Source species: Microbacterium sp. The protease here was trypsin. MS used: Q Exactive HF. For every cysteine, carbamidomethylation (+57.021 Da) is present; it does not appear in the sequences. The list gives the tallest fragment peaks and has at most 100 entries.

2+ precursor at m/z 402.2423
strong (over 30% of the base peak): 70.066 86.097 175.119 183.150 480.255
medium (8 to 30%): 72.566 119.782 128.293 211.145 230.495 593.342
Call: LPISFAR 0.99
Modified residues: none
Formula: C38H62N10O9
Precursor mass error: -0.1 ppm
Explained intensity: 83%
Cleavages seen: 3 of 6
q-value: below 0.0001
Order not fixed by the main ion series: L1-P2, S4-A6
Peaks accounted for: 70.066 [imm P]; 86.097 [imm L/I]; 175.119 [y(1)+]; 183.150 [a(2)+]; 211.145 [b(2)+]; 480.255 [y(4)+]; 593.342 [y(5)+]